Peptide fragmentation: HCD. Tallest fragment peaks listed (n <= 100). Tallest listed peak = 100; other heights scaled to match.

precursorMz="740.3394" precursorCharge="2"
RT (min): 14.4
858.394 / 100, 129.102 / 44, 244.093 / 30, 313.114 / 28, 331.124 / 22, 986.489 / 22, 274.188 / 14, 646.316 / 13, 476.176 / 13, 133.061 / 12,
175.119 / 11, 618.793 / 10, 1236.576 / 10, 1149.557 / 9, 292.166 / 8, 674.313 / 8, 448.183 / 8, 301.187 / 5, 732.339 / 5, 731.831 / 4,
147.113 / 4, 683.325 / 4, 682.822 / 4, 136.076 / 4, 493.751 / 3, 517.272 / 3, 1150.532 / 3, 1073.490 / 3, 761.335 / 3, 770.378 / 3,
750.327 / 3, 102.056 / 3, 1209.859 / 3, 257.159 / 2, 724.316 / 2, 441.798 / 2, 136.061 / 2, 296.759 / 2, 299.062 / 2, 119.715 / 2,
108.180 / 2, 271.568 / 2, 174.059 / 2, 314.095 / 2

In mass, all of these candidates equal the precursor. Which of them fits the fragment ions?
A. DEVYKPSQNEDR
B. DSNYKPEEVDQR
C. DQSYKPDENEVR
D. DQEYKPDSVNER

Answer: C
How many b and y ions does each candidate match? 2 for A, 4 for B, 14 for C and 7 for D.

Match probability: 99%
Fragment annotation: [(102.06, "imm E"), (136.08, "imm Y"), (175.12, "y1+"), (244.09, "b2+"), (257.16, "y2-NH3+"), (274.19, "y2+"), (292.17, "int. YK"), (313.11, "b3-H2O+"), (314.10, "b3-NH3+"), (331.12, "b3+"), (476.18, "b4-H2O+"), (493.75, "y8++"), (517.27, "y4+"), (618.79, "y10++"), (646.32, "y5+"), (674.31, "y11-NH3++"), (682.82, "y11++"), (683.33, "y11++ 13C"), (731.83, "precursor-NH3++"), (732.34, "precursor-NH3++ 13C"), (761.34, "y6+"), (858.39, "y7+"), (986.49, "y8+"), (1149.56, "y9+"), (1236.58, "y10+")]